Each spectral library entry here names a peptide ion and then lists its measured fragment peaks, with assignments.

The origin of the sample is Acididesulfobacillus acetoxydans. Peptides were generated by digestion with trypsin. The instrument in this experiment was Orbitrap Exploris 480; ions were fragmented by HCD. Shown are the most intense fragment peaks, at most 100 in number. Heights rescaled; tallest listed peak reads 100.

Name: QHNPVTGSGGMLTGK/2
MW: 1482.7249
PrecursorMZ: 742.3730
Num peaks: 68
101.071 3 a1
110.072 6 imm. H
116.047 3
122.725 3
122.734 4
129.103 6 y1-H2O
134.447 2
147.099 3
147.113 7 y1
175.120 3
204.135 13 y2
220.120 7
221.104 10
246.245 2
248.115 22 b2-H2O
249.099 37 b2-NH3
249.127 3
252.110 6 HN internal
265.143 3
266.126 40 b2
266.159 3
280.108 3
305.183 21 y3
335.146 6
362.160 18 b3-H2O
363.144 41 b3-NH3
380.169 34 b3
400.253 3 y4-H2O
418.270 7 y4
459.210 3 b4-H2O
460.198 3 b4-NH3
486.857 3
531.272 4
558.279 3 b5-H2O
559.264 12 b5-NH3
576.288 4 b5
589.326 3
595.131 2
606.328 5 y6
609.811 3 y13²⁺
614.329 4
621.580 3
642.302 3
659.326 4 b6-H2O
663.352 9 y7
678.344 9 y14²⁺
683.829 7
687.302 3
724.390 7
724.858 8
725.845 3
733.368 63 precursor-H2O²⁺
750.383 6 y8
800.394 5
807.406 24 y9
908.455 35 y10
918.406 3 b10-NH3
1007.513 5
1048.471 5 b11-H2O
1049.455 5 b11-NH3
1086.575 6 y12-H2O
1104.275 5
1104.579 100 y12
1161.565 3
1200.606 4 y13-H2O
1201.597 5 y13-NH3
1218.623 41 y13
1244.549 2
Reliability: 99%

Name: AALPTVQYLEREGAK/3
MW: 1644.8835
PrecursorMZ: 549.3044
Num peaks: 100
101.072 4 imm. Q
102.055 15 imm. E
104.054 5
110.072 4
115.087 14 a2
129.103 46 y1-H2O
130.087 9 y1-NH3
136.076 4 imm. Y
143.082 14 b2
147.114 15 y1
157.135 4
171.114 10
175.121 7
181.098 9
183.150 4
185.130 4
186.125 6
196.145 8
197.130 4
199.108 14
201.126 4 y2-NH3
211.146 7
224.141 4
226.121 6
240.135 5
256.167 7 b3
260.198 4
275.173 4 y3
280.167 7
359.730 4
378.201 7
399.236 11
409.221 5
426.239 6 PTVQ internal
454.742 4
456.281 4
464.252 36 y12³⁺
483.254 4 y8²⁺
487.301 16
491.287 12
496.292 5
501.945 4 y13³⁺
513.297 5
517.763 4
523.254 10
538.780 7 y9-NH3²⁺
540.298 6
547.292 6 y9²⁺
553.297 4
560.318 7 y5
562.298 14 YLER internal
567.293 7
576.298 7
590.355 14
594.298 9
596.822 16 y10²⁺
609.381 5
610.377 7
611.837 10
616.825 4
618.338 9
619.344 10
625.832 8
638.342 4 y11-H2O²⁺
644.880 5
647.347 26 y11²⁺
651.322 9
652.340 8
686.862 4 y12-H2O²⁺
687.362 10 y12-NH3²⁺
689.374 17
690.379 19
695.874 100 y12²⁺
709.399 7
709.889 4
718.454 11
724.402 14
752.417 9 y13²⁺
782.436 6
783.448 10
801.963 5
802.447 12 y7
808.444 6
819.417 5
820.422 6
825.445 4
826.459 6
837.442 4
847.496 13
854.477 6
911.550 5
946.559 10
955.501 4
965.510 24 y8
1026.537 4
1027.541 4
1076.552 7 y9-NH3
1093.567 19 y9
1192.652 11
1293.692 6 y11
Reliability: 99%